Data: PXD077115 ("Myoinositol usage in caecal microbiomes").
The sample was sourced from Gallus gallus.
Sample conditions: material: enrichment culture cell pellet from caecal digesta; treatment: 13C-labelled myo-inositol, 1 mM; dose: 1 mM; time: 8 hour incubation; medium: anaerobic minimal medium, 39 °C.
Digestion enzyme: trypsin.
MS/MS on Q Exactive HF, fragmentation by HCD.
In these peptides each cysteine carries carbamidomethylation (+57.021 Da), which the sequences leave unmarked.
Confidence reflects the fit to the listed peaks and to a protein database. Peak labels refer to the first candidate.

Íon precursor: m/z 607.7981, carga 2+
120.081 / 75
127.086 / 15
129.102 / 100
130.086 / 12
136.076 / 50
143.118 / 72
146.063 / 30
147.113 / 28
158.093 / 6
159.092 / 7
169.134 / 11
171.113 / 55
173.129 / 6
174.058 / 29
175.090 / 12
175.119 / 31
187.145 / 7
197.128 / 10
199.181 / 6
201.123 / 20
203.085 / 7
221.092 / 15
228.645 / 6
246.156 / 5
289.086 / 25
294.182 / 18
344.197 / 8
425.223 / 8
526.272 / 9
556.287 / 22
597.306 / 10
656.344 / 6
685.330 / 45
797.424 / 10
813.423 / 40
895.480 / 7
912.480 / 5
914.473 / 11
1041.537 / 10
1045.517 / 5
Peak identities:
175.119 y1 +R
246.156 y2 +A
556.287 y4 +YF
685.330 y5 +E
813.423 y6 +K
1041.537 y8 +DI
174.058 b1 +[Acetyl]-M
289.086 b2 +D
158.093 y1-NH3
146.063 a1
120.081 Imm-F
136.076 Imm-Y
Top hit: [Acetyl]-MDIKEYFAR
Match confidence: 0.99
PTMs: acetylation on the N-terminus; Chemical formula: C55H83N13O16S; Calculated mass: 1213.5801 Da; Mass error: +1.2 ppm; Matched intensity: 43%; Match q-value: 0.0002; Taxon: Gallus gallus
Apparently also in the isolation window: VAMNSLATMFK/2 at m/z 606.81, with y1 147.113, b2 171.113, y2 294.182, y3 425.223, y4 526.272, y5 597.306, y7 797.424